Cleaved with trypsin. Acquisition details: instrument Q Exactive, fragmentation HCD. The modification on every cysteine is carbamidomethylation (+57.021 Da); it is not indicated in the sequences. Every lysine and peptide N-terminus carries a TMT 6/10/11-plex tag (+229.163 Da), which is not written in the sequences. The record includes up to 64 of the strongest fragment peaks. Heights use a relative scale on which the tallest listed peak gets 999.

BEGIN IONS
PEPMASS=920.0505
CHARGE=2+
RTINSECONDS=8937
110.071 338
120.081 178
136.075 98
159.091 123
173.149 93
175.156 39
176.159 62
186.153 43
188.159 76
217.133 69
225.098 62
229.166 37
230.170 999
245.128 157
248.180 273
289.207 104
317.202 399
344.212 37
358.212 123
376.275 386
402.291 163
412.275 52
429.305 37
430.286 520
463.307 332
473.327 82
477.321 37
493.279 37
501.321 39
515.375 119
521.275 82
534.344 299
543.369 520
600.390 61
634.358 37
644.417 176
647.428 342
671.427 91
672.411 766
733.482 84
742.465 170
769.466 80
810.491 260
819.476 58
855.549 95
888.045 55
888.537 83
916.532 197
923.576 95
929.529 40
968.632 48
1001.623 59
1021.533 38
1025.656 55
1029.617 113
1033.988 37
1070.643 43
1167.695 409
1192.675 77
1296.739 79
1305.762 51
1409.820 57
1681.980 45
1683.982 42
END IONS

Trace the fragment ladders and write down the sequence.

Given a precursor m/z of 920.0505 and a charge of 2+, the neutral mass equals 1838.086 Da.

y series, read from the C-terminus, beginning at water plus a proton (19.018):
y1 376.275: +357.257 = K(+229.16)
y2 463.307: +87.032 = S
y3 534.344: +71.037 = A
y4 647.428: +113.084 = L/I
y5 810.491: +163.063 = Y
y6 923.576: +113.085 = L/I
y7 1070.643: +147.067 = F
y8 1167.695: +97.052 = P
y9 1296.739: +129.044 = E
y10 1409.820: +113.081 = L/I
Beyond the last y ion, up to the whole peptide (MH+): 429.27 = a gap that could be L/I + S, or T + V, after taking off the terminal +229.16

The b-ion series, read from the N-terminus, with a start of 1.007 (one proton):
b1 317.202: +316.195 = S with the terminal +229.16
b2 430.286: +113.084 = L/I
b3 543.369: +113.083 = L/I
b4 672.411: +129.042 = E
b5 769.466: +97.055 = P
b6 916.532: +147.066 = F
b7 1029.617: +113.085 = L/I
b8 1192.675: +163.058 = Y
b9 1305.762: +113.087 = L/I
MH+ less water exceeds the last b ion by 515.32, corresponding to an unassigned stretch

The matching peptide is SLLEPFIYLASK; 1838.096 Da is its calculated mass. The ladders do not distinguish L from I.

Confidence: 99%
Peaks accounted for:
F immonium: 120.081
Y immonium: 136.075
int PF-28: 217.133
cleaved tag: 230.170
int PF: 245.128
a1: 289.207
b1: 317.202
int PFI: 358.212
y1: 376.275
a2: 402.291
b2-18: 412.275
b2: 430.286
y2: 463.307
a3: 515.375
int PFIY: 521.275
y3: 534.344
b3: 543.369
int PFIYL: 634.358
a4: 644.417
y4: 647.428
b4: 672.411
b5: 769.466
y5: 810.491
a6: 888.537
b6: 916.532
y6: 923.576
a7: 1001.623
b7: 1029.617
y7: 1070.643
y8: 1167.695
b8: 1192.675
y9: 1296.739
b9: 1305.762
y10: 1409.820